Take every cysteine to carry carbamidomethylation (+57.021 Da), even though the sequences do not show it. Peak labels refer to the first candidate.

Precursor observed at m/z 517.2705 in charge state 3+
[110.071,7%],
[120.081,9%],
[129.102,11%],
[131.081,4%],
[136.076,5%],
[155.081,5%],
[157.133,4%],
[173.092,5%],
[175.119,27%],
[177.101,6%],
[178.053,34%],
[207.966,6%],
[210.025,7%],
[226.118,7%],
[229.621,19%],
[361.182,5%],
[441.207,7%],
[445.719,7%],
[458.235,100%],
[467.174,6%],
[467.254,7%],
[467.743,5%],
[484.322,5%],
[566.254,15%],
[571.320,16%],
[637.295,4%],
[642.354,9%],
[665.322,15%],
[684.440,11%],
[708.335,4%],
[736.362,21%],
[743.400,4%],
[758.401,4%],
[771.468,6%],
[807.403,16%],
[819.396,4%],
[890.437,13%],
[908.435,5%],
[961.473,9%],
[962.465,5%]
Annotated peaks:
- 175.119: y1 +R
- 361.182: y3 +AD
- 458.235: y4 +P
- 229.621: y4 2+
- 571.320: y5 +I
- 642.354: y6 +A
- 743.400: y7 +T
- 566.254: b5
- 665.322: b6 +V
- 736.362: b7 +A
- 807.403: b8 +A
- 908.435: b9 +T
- 441.207: y4-NH3
- 890.437: b9-H2O
- 445.719: b9-H2O 2+
- 961.473: b10-H2O
- 173.092: a2
- 110.071: imm(H)
Ranked matches: {"AEHEVVAATAIPADR": 0.99}
PTMs: none
Theoretical neutral mass: 1548.7896 Da
Intensity explained: 65%
Bonds covered: 9 of 14
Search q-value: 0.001
Protein match: Phosphoglycerate kinase (pgk, A0A9R0NVD3)
Residues: 285-299
Taxon: Amycolatopsis mediterranei
Measured neutral mass: 1548.790 Da
Termini: one end was not made by the enzyme
Residues the ladder does not order: A1-V5, A13-D14

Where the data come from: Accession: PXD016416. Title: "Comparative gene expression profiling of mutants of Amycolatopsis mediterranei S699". Organism of origin: Amycolatopsis mediterranei S699. The protein sample was treated with trypsin for digestion. Instrument: Q Exactive.